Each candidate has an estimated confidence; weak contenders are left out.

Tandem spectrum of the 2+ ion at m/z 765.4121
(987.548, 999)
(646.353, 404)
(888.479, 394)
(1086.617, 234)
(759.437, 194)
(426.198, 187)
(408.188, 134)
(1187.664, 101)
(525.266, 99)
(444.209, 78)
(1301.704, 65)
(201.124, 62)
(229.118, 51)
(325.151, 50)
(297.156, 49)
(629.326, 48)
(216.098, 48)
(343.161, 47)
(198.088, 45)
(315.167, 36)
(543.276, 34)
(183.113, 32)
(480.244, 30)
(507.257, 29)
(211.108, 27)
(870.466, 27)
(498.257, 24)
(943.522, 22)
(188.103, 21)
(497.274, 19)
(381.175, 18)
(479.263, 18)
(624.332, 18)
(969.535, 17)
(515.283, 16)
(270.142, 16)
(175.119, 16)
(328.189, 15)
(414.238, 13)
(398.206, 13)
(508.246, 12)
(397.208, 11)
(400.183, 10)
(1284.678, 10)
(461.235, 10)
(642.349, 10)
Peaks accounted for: 175.12: y1 | 646.35: y6 | 759.44: y7 | 888.48: y8 | 987.55: y9 | 1086.62: y10 | 1187.66: y11 | 1301.70: y12 | 229.12: b2 | 343.16: b3 | 444.21: b4 | 543.28: b5 | 642.35: b6 | 461.24: y4-NH3 | 629.33: y6-NH3 | 870.47: y8-H2O | 969.54: y9-H2O | 1284.68: y12-NH3 | 211.11: b2-H2O | 325.15: b3-H2O | 426.20: b4-H2O | 525.27: b5-H2O | 624.33: b6-H2O | 201.12: a2 | 315.17: a3 | 515.28: a5 | 188.10: int NT-CO | 198.09: int NT-H2O | 216.10: int NT | 328.19: int VVE | 414.24: int VNTV
Interpretation: EVNTVVEIPATTTR - very high
Formula: C65H112N18O24
Calculated mass: 1528.8097 Da
Precursor mass error: -0.0 ppm
Intensity explained: 88%
Bonds covered: 8 of 13
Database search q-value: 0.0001
Measured neutral mass: 1528.810 Da
Residues the ladder does not order: E1-V2, P9-T13

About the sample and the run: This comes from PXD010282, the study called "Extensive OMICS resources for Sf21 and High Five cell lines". Organisms in this study: Spodoptera frugiperda and Trichoplusia ni. Conditions of this sample: strain: High Five; material: cells; extract: tryptic peptides, high pH reversed-phase prefractionated; method: MaxQuant Andromeda peak list, HCD FTMS. Protein digestion was performed with trypsin. These are deconvoluted peaks, so an ion of higher charge, the precursor included, can appear at its 1+ m/z.